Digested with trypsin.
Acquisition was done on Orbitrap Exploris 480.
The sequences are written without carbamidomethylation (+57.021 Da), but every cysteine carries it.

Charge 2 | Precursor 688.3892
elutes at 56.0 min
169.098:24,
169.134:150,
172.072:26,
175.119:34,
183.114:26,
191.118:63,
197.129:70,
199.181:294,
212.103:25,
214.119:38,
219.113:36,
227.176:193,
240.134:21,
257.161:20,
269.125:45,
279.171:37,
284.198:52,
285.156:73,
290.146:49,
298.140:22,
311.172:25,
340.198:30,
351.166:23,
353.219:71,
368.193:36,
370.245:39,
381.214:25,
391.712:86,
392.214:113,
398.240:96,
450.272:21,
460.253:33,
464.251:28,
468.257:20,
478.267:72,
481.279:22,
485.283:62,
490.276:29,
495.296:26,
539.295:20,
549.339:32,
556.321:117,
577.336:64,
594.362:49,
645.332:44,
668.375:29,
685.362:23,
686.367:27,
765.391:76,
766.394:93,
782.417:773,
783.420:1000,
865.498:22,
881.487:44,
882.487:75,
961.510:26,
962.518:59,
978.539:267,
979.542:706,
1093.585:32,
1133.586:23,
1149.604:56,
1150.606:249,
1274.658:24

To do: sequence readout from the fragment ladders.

Neutral mass 1374.764 Da (precursor m/z 688.3892, 2+).

y ions in order from the C-terminus, measured from water plus a proton (19.018):
y? 485.283: +466.265 = a gap of unknown composition
y? 556.321: +71.038 = A
y? 685.362: +129.041 = E
y? 782.417: +97.055 = P
y? 881.487: +99.070 = V
y? 978.539: +97.052 = P
y? 1149.604: +171.065 = possibly G + N
Last y ion to whole peptide (MH+): 226.17 = tentatively L/I + L/I

b ladder, starting at 1.007 for a proton, read from the N-terminus:
b2 227.176: +226.169 = tentatively L/I + L/I
b3 284.198: +57.022 = G
b4 398.240: +114.042 = N
b5 495.296: +97.056 = P
b6 594.362: +99.066 = V

From these steps alone: (226.169 Da)GNPVPEA(466.265 Da).

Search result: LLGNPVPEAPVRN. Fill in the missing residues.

LL weighs 226.168, for the gap of 226.169.
PVRN weighs 466.265, for the gap of 466.265.
Calculated mass 1374.762 Da; observed 1374.764 Da.

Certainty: very high, 99%
Ion assignments:
* 485.283 = y4
* 556.321 = y5
* 685.362 = y6
* 782.417 = y7
* 391.712 = y7(2+)
* 881.487 = y8
* 978.539 = y9
* 1149.604 = y11
* 227.176 = b2
* 284.198 = b3
* 398.240 = b4
* 495.296 = b5
* 594.362 = b6
* 468.257 = y4-NH3
* 539.295 = y5-NH3
* 765.391 = y7-NH3
* 961.510 = y9-NH3
* 381.214 = b4-NH3
* 478.267 = b5-NH3
* 577.336 = b6-NH3
* 199.181 = a2
* 370.245 = a4
* 169.098 = internal AP
* 169.134 = internal PV-CO
* 172.072 = internal GN
* 197.129 = internal PV
* 212.103 = internal NP
* 269.125 = internal GNP
* 285.156 = internal LGN
* 298.140 = internal PEA
* 311.172 = internal NPV
* 368.193 = internal GNPV